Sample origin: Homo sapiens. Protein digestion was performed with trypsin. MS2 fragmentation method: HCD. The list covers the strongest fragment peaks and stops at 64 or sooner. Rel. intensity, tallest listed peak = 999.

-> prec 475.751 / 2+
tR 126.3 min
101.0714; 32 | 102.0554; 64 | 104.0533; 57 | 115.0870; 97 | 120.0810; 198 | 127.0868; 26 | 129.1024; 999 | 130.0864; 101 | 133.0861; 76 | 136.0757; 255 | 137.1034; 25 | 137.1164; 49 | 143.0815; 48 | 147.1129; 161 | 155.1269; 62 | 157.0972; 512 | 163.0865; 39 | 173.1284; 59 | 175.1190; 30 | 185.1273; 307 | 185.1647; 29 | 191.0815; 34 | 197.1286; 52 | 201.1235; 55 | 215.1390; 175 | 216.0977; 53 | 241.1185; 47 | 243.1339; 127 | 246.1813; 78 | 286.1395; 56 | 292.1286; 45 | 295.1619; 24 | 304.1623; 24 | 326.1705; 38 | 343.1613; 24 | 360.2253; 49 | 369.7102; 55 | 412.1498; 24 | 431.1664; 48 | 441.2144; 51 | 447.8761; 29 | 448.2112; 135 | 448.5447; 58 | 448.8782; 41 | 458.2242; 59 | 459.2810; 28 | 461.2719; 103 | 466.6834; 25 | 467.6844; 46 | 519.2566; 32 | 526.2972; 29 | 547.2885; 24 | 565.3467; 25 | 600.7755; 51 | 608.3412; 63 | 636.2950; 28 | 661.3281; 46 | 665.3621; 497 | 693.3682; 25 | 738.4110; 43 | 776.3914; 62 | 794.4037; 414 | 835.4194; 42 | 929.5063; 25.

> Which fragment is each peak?
129.10	a1+
157.10	b1+
665.36	y6+
794.40	y7+
120.08	imm(F)
147.11	y1+
461.27	y4+
130.09	y1-NH3+
246.18	y2+
102.06	imm(E)
608.34	y5+
776.39	y7-H2O+
286.14	b2+
216.10	internal-TN
360.23	y3+
343.16	b3+

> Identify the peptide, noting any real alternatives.
  (carb)-IEGFTNVK - 99%

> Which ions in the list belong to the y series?
y1, y2, y3, y4, y5, y6 and y7.

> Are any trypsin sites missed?
Zero.